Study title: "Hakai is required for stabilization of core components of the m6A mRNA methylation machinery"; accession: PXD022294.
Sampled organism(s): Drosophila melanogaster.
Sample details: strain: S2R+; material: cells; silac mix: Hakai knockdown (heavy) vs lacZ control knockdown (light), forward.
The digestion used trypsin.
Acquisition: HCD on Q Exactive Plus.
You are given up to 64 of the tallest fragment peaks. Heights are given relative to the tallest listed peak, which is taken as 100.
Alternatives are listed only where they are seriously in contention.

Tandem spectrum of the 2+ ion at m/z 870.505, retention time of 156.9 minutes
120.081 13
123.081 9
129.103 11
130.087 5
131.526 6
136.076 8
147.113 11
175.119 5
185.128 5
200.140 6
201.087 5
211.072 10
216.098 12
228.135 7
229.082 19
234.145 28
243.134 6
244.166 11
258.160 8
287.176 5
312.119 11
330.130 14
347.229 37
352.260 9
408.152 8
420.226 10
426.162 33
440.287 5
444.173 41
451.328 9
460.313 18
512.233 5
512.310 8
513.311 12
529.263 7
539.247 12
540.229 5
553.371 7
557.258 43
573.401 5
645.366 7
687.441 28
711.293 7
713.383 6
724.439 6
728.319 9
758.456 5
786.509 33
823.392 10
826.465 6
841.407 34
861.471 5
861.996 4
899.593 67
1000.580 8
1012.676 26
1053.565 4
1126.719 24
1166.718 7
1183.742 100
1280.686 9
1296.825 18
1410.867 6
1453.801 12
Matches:
1. [Acetyl]-ADTNLGNILVNLILSK [70%]
2. something unlisted [30%]
Neutral mass: 1738.995 Da
Peak annotations: 147.11 -> y1; 234.15 -> y2; 347.23 -> y3; 460.31 -> y4; 573.40 -> y5; 687.44 -> y6; 786.51 -> y7; 899.59 -> y8; 1012.68 -> y9; 1126.72 -> y10; 1183.74 -> y11; 1296.83 -> y12; 1410.87 -> y13; 229.08 -> b2; 330.13 -> b3; 444.17 -> b4; 557.26 -> b5; 728.32 -> b7; 841.41 -> b8; 1053.57 -> b10; 1280.69 -> b12; 129.10 -> y1-H2O; 130.09 -> y1-NH3; 1166.72 -> y11-NH3; 211.07 -> b2-H2O; 312.12 -> b3-H2O; 426.16 -> b4-H2O; 539.25 -> b5-H2O; 540.23 -> b5-NH3; 711.29 -> b7-NH3; 823.39 -> b8-H2O; 201.09 -> a2; 529.26 -> a5; 200.14 -> int(NL-CO); 216.10 -> int(TN); 228.14 -> int(NL); 440.29 -> int(NILV)